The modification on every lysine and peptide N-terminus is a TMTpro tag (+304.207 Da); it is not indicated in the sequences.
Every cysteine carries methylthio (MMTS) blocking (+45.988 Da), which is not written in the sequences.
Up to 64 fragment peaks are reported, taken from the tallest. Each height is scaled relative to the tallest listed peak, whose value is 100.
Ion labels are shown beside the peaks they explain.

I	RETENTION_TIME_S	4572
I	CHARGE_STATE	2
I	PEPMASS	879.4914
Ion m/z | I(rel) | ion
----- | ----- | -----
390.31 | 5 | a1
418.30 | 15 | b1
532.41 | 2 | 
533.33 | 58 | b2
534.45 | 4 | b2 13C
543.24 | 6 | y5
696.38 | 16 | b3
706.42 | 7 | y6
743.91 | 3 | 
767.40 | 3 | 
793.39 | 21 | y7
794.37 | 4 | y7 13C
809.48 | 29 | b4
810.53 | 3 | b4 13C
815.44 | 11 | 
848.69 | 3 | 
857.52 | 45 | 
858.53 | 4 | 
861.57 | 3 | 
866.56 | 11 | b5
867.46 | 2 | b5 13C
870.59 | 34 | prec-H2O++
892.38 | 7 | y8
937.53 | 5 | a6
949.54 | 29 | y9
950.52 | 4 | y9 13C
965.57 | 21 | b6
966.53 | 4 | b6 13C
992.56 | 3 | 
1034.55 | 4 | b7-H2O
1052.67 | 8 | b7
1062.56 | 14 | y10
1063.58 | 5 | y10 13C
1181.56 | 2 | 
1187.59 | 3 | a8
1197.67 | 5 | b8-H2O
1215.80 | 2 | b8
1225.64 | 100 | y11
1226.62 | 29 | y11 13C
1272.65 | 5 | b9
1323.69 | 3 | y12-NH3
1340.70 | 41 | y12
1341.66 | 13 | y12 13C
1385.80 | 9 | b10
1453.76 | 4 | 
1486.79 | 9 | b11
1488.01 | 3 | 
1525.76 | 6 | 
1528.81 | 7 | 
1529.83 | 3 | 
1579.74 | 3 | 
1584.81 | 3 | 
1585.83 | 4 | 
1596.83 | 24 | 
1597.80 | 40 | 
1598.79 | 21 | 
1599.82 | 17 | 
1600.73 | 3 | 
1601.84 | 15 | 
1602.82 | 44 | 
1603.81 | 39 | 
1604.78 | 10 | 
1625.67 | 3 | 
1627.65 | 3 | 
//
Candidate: LDYLGVSYGLTPR
Probability: 0.99
Modifications: only the fixed ones
Precursor error: -0.1 ppm
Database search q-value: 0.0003
From protein: RNA cytidine acetyltransferase (NAT10, Q9H0A0)
Species: Homo sapiens
Residues whose order the peaks leave open: P12-R13

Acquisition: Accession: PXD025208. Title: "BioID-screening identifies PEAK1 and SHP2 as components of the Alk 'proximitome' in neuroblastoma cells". The sample was obtained from Homo sapiens. The sample: strain: neuroblastoma cell line expressing inducible ALK-BirA*; material: cells; extract: streptavidin pull-down of biotinylated proteins. Digest: trypsin. Fragmentation was carried out by CID, with Orbitrap Fusion Lumos as the instrument. Fragment m/z values are accurate only to about 0.5.